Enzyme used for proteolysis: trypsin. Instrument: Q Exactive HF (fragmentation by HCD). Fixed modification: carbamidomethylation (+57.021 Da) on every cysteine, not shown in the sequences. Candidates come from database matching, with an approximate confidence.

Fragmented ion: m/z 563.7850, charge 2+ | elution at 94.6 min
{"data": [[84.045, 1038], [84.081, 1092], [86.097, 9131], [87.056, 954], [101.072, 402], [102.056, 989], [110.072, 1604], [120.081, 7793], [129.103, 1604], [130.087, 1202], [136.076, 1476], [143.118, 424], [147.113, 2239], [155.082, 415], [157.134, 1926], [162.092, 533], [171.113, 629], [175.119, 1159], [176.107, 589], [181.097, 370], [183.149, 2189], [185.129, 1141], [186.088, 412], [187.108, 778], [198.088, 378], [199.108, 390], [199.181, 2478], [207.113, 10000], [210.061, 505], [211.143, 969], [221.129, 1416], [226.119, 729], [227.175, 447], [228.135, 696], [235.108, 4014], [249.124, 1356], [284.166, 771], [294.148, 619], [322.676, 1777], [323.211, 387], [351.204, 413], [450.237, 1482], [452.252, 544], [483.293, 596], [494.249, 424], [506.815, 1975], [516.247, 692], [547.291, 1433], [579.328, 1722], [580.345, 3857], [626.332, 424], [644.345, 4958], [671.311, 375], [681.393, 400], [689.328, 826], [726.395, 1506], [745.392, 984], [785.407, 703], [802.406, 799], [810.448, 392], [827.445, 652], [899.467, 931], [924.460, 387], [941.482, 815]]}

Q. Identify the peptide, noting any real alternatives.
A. SFFTPPGVM(ox)K 98%

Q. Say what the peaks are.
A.
- 207.113: a2
- 120.081: F immonium
- 644.345: y6
- 235.108: b2
- 580.345: y6-64
- 147.113: y1
- 322.676: y6^2+
- 129.103: y1-18
- 450.237: y4
- 547.291: y5
- 130.087: y1-17
- 84.081: K-17 immonium
- 745.392: y7
- 294.148: y2
- 483.293: y5-64
- 351.204: int. PPGV
- 681.393: y7-64

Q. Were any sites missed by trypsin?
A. No missed cleavages.

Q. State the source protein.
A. Protein argonaute-1 (alg-2, O16720, Caenorhabditis elegans), residues 219 to 228.